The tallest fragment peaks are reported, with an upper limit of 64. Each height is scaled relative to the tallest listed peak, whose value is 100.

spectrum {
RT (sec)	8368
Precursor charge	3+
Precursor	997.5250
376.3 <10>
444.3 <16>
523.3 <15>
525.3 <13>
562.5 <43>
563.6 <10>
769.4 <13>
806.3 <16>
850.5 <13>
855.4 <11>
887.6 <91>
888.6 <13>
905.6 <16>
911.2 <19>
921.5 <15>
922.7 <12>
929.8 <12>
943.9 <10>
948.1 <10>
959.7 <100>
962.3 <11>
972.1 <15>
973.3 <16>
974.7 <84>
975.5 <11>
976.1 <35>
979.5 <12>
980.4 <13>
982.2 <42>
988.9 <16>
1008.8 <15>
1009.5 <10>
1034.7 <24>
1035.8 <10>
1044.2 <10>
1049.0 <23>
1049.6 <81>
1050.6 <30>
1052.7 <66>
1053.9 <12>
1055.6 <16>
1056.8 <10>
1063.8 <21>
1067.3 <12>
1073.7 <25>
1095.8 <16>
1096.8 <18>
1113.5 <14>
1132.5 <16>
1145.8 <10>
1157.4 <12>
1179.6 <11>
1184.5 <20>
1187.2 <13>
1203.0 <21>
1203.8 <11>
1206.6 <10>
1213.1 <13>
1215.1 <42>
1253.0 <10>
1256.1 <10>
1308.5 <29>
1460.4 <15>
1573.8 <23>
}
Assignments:
- 376.3: y1 +K(tmt)
- 562.5: y2 +W
- 887.6: y5 +PEV
- 444.3: y5²⁺
- 974.7: y6 +S
- 1073.7: y7 +V
- 1203.0: y8 +E
- 850.5: b5
- 921.5: b6 +A
- 1049.6: b7 +Q
- 1573.8: b12
- 959.7: b15²⁺ +SQE
- 1009.5: b16²⁺ +V
- 1052.7: b17²⁺ +S
- 1215.1: b20²⁺ +PEV
- 1308.5: b21²⁺ +W
- 563.6: y2 iso1
- 888.6: y5 iso1
- 1050.6: b7 iso1
- 1203.8: y8 iso1
Candidate: (tmt)-LASYWAQPQDALSQEVSPEVWK(tmt)
Confidence: 99%
Theoretical neutral mass: 2989.5591 Da
Precursor error: -2.0 ppm
Backbone bonds with an ion: 10 of 21
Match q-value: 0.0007
Protein: Acylglycerol kinase, mitochondrial (AGK, Q53H12)
Location: 283-304
Taxon: Homo sapiens

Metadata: In terms of species, the sample is from Homo sapiens. Protease: trypsin. Note that the data were acquired on Orbitrap Fusion Lumos with CID fragmentation. Fragment masses are of low resolution, good to about 0.5 m/z.